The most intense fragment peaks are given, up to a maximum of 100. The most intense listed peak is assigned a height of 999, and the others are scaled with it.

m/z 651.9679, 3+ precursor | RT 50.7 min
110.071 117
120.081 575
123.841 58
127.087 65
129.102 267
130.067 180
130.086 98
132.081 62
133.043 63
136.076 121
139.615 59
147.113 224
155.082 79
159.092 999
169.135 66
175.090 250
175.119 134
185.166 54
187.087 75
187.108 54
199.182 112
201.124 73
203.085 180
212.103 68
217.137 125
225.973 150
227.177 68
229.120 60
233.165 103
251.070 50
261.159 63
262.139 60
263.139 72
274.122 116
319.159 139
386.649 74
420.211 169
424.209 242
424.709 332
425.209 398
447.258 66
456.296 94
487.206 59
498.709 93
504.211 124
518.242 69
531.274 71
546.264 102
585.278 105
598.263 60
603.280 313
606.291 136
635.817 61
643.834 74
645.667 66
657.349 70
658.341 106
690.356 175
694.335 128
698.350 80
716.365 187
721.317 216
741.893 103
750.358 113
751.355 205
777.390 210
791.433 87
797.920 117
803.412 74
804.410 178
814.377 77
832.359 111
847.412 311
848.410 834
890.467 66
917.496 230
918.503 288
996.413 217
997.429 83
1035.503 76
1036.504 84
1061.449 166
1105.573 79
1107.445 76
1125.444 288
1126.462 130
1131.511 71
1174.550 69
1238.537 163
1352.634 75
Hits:
* MAATEVLIEM[+15.9949]QDWTGDK - almost certain
Calculated mass: 1952.8860 Da; Neutral mass: 1952.882 Da; Order not shown by the fragments: M1-A2, T4-E5, M10-Q11
Annotated peaks: y1-H2O 129.102 | y1-NH3 130.086 | y1 147.113 | imm(W) 159.092 | a2 175.090 | b2 203.085 | y2 262.139 | b3 274.122 | y3 319.159 | y4 420.211 | y8++ 498.709 | b5 504.211 | b6-H2O 585.278 | b6 603.280 | y5 606.291 | b7-H2O 698.350 | b7 716.365 | y6 721.317 | y7-NH3 832.359 | y8 996.413 | y9-CH4SO 1061.449 | y9-H2O 1107.445 | y9 1125.444 | y10 1238.537

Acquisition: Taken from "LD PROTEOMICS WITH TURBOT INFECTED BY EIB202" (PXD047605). Species: Scophthalmus maximus. Sample conditions: material: liver lipid droplets; time: 48 hours post-injection; treatment: PBS injection (control). The digest was prepared with trypsin. The peptide ions were fragmented by HCD; the mass spectrometer was Q Exactive HF.